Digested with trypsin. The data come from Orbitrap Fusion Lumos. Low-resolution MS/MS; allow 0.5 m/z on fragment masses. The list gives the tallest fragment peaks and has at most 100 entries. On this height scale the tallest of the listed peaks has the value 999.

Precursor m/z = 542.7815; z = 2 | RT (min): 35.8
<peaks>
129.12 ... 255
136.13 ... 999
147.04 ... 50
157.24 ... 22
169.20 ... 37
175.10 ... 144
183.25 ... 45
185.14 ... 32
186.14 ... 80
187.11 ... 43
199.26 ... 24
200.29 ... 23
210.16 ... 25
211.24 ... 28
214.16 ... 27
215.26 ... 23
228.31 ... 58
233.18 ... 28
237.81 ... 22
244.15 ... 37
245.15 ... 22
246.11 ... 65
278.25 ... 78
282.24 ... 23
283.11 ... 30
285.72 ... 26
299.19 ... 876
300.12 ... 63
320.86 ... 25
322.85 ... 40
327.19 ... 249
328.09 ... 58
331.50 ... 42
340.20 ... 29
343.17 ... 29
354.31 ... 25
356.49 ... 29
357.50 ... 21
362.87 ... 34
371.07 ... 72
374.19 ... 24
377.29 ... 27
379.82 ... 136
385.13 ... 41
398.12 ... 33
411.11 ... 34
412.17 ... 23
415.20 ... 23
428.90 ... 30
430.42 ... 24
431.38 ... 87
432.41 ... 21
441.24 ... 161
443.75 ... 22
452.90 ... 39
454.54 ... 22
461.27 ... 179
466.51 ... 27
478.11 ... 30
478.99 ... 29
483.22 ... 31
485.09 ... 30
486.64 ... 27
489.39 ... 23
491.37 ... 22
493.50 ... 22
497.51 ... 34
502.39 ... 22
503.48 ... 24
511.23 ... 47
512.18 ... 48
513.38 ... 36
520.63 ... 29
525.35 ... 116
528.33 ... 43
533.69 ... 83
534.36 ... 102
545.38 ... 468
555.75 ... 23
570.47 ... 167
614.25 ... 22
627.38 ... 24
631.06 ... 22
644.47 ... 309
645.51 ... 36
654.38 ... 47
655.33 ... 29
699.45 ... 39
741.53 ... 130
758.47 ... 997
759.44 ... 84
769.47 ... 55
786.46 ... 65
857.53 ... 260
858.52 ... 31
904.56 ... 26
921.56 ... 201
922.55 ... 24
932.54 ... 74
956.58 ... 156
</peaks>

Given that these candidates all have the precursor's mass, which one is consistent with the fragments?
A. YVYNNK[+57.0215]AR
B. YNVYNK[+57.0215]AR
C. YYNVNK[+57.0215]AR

C; YYNVNK[+57.0215]AR. In terms of matched b and y ions, the counts are 8 for A, 10 for B and 13 for C.

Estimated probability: 90%
Ions assigned: 175.10 is y_1 | 246.11 is y_2 | 431.38 is y_3 | 545.38 is y_4 | 644.47 is y_5 | 758.47 is y_6 | 379.82 is y_6++ | 921.56 is y_7 | 461.27 is y_7++ | 327.19 is b_2 | 441.24 is b_3 | 654.38 is b_5 | 528.33 is y_4-NH3 | 627.38 is y_5-NH3 | 741.53 is y_6-NH3 | 904.56 is y_7-NH3 | 299.19 is a_2 | 533.69 is prec-H2O++ | 432.41 is y_3 isotope | 645.51 is y_5 isotope | 759.44 is y_6 isotope | 922.55 is y_7 isotope